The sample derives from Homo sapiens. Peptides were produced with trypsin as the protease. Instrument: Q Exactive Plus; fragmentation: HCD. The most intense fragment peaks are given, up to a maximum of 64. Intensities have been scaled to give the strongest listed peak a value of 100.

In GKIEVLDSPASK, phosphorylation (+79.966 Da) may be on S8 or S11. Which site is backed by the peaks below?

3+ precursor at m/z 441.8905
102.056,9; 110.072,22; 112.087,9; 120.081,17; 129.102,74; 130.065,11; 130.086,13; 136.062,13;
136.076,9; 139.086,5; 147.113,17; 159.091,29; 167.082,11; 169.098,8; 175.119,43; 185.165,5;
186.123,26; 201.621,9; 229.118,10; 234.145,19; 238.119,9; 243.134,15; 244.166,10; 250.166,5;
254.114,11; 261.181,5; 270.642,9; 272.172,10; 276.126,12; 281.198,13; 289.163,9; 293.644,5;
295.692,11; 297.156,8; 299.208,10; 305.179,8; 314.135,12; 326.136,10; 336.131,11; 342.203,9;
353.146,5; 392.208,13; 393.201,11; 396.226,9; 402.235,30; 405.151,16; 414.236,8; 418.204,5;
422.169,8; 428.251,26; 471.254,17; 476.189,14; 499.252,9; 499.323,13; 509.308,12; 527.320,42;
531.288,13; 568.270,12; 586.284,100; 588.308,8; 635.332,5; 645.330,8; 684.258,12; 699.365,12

Modification site S8, peptide GKIEVLDS[Phospho]PASK. Modification at S8 explains y4++ at 201.621, y2 at 234.145 and y4 at 402.235; modification at S11 does not.

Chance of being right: 99%
Peak identities: 102.056 imm(E) | 129.102 y1-H2O | 130.086 y1-NH3 | 147.113 y1 | 169.098 b2-NH3 | 186.123 b2 | 201.621 y4++ | 234.145 y2 | 281.198 b3-H2O | 293.644 y6-H3PO4++ | 299.208 b3 | 305.179 y3 | 342.203 internal IEV | 402.235 y4 | 428.251 b4 | 471.254 y5-H3PO4 | 499.323 a5 | 509.308 b5-H2O | 527.320 b5 | 586.284 y6-H3PO4 | 684.258 y6 | 699.365 y7-H3PO4